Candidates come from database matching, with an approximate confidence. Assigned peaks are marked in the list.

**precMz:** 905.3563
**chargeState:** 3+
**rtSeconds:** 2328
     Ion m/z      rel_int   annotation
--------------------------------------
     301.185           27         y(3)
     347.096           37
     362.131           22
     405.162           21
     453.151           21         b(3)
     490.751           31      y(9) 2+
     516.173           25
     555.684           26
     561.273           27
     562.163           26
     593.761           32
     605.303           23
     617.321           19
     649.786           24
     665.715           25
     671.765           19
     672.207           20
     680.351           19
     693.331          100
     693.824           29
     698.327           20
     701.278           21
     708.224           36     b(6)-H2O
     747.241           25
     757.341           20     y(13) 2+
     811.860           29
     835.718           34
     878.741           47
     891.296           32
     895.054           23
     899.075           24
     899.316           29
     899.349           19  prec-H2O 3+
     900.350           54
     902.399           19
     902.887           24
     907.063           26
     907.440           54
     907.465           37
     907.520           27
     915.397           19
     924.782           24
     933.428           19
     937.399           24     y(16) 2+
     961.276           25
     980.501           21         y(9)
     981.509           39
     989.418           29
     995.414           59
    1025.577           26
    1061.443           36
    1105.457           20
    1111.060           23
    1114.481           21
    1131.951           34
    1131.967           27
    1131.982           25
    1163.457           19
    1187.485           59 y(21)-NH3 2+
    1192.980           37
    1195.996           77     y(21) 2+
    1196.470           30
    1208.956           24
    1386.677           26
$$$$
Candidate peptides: {"YC[Carbamidomethyl]EGSEDAC[Carbamidomethyl]EEPC[Carbamidomethyl]FPSVHC[Carbamidomethyl]VPGK": "highly likely"}
Monoisotopic mass: 2713.0553 Da
Precursor mass error: -3.0 ppm
Explained intensity: 17%
Species: Homo sapiens
Residues whose order the peaks leave open: Y1-C2, G4-D7, A8-E10, E11-F14, P15-V20, P21-K23

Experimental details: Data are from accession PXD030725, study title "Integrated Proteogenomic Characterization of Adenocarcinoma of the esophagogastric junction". The specimen is from Homo sapiens. Protein digestion was performed with trypsin. Acquisition instrument: autoflex.